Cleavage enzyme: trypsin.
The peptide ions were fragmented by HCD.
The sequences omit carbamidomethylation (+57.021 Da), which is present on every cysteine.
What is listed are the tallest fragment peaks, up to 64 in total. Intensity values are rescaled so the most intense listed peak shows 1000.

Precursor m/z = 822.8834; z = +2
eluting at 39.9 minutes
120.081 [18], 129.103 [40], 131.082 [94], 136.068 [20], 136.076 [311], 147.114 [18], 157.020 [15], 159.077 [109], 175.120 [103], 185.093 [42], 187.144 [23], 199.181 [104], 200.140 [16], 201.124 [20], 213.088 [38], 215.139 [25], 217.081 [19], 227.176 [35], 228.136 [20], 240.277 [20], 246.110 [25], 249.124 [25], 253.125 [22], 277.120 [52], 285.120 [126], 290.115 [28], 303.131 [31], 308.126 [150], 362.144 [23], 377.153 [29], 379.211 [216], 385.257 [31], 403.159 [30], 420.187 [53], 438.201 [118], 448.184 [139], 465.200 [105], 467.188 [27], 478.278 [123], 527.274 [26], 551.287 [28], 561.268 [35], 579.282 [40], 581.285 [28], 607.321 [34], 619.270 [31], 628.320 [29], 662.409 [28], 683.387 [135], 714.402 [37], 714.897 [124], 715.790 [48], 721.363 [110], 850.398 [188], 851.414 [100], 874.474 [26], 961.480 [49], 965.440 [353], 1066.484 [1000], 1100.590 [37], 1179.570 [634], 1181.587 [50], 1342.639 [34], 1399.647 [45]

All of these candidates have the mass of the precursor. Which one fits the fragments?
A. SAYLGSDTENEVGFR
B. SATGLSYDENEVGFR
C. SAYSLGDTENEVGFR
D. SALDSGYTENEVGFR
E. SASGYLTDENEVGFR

It is E, SASGYLTDENEVGFR. b and y ions with a match: 9 for A, 8 for B, 9 for C, 7 for D and 15 for E.

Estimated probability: 99%
Fragment ions: 175.120 = y1 +R, 379.211 = y3 +GF, 478.278 = y4 +V, 607.321 = y5 +E, 721.363 = y6 +N, 850.398 = y7 +E, 965.440 = y8 +D, 1066.484 = y9 +T, 1179.570 = y10 +L, 1342.639 = y11 +Y, 1399.647 = y12 +G, 159.077 = b2 +SA, 246.110 = b3 +S, 303.131 = b4 +G, 579.282 = b6 +YL, 581.285 = y10-H2O^2, 285.120 = b4-H2O, 448.184 = b5-H2O, 561.268 = b6-H2O, 131.082 = a2, 551.287 = a6, 187.144 = int LT-CO, 215.139 = int LT, 217.081 = int TD, 290.115 = int SGY-H2O, 308.126 = int SGY, 120.081 = imm(F), 136.076 = imm(Y)